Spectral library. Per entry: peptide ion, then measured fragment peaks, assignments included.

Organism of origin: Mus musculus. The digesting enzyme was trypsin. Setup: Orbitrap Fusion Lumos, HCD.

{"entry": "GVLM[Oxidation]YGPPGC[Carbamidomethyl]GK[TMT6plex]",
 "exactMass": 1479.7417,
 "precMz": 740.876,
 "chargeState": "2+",
 "ions": [[120.081, 8], [136.075, 15, "imm Y"], [155.081, 12, "internal GP"], [157.097, 9, "b2"], [175.119, 9], [178.200, 36], [178.207, 9], [180.102, 36], [201.123, 8], [225.160, 8], [227.102, 12], [230.170, 54, "intact tag"], [252.171, 8, "b3-H2O"], [261.126, 15, "internal LM[Oxidation]"], [270.181, 40, "b3"], [283.111, 8, "internal M[Oxidation]Y-CO"], [304.131, 10], [311.105, 12, "internal M[Oxidation]Y"], [368.128, 14, "internal M[Oxidation]YG"], [374.205, 21], [376.276, 38, "y1"], [417.215, 8, "b4"], [422.731, 50, "y6^2+"], [423.232, 55], [433.297, 42, "y2"], [489.359, 9], [573.303, 12, "b6-CH4SO"], [593.328, 23, "y3"], [640.802, 10], [650.350, 45, "y4"], [715.337, 8], [747.402, 100, "y5"], [749.474, 10], [844.454, 91, "y6"], [845.457, 93, "y6 M+1"], [901.476, 59, "y7"], [902.478, 85], [919.511, 8], [1064.541, 18, "y8"], [1065.543, 37]]}
Posterior probability: 99%

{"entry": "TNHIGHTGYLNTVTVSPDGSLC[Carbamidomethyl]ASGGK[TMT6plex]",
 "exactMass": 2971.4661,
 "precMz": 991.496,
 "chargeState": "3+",
 "ions": [[173.128, 10], [178.203, 100], [213.087, 17, "internal PD"], [230.170, 28, "intact tag"], [270.109, 11, "internal PDG"], [339.130, 16], [353.157, 36, "b3"], [357.140, 10, "internal SPDG"], [376.276, 19, "y1"], [433.298, 17, "y2"], [466.241, 14, "b4"], [477.234, 10], [490.319, 47, "y3"], [491.231, 23, "b9^2+"], [516.618, 12], [547.774, 15, "b10^2+"], [577.351, 70, "y4"], [604.795, 33, "b11^2+"], [646.313, 37, "b12-H2O^2+"], [648.389, 55, "y5"], [655.318, 19, "b12^2+"], [660.323, 15, "b6"], [737.859, 10], [746.371, 17, "b14-H2O^2+"], [761.369, 13, "b7"], [808.419, 78, "y6"], [818.391, 13, "b8"], [921.503, 31, "y7"], [953.459, 13, "a9"], [981.454, 40, "b9"], [1008.534, 10, "y8"], [1065.557, 49, "y9"], [1094.539, 35, "b10"], [1180.583, 17, "y10"], [1208.581, 18, "b11"], [1276.635, 10], [1277.637, 77, "y11"], [1291.620, 20, "b12-H2O"], [1364.669, 51, "y12"], [1491.733, 12, "b14-H2O"]]}
Posterior probability: 99%

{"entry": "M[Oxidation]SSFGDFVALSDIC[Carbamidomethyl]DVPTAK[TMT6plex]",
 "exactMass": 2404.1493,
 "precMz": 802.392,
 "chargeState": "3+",
 "ions": [[120.081, 8, "imm F"], [133.043, 3, "imm C(cam)"], [136.076, 5], [171.113, 5, "internal VA"], [178.201, 16], [185.055, 3], [199.107, 4, "internal PT"], [201.123, 5, "internal LS"], [229.118, 5, "internal DI"], [230.170, 15, "intact tag"], [235.074, 6, "b2"], [276.065, 10, "internal C[Carbamidomethyl]D"], [298.140, 4, "internal LSD-H2O"], [316.150, 4, "internal LSD"], [320.124, 3, "internal FGD"], [323.210, 6, "y4^2+"], [375.133, 3, "internal C[Carbamidomethyl]DV"], [376.276, 34, "y1"], [378.096, 4], [387.188, 3, "internal ALSD"], [389.148, 5, "internal DIC[Carbamidomethyl]"], [447.313, 22, "y2"], [489.360, 12], [546.345, 4], [548.361, 24, "y3"], [558.345, 6], [588.428, 6], [627.402, 5, "y4-H2O"], [645.413, 100, "y4"], [716.486, 5], [744.482, 5, "y5"], [787.523, 13], [788.292, 6, "b7"], [859.508, 4, "y6"], [886.592, 3], [887.360, 4, "b8"], [958.396, 4, "b9"], [976.283, 3], [1019.537, 5, "y7"], [1199.683, 3]]}
Posterior probability: 99%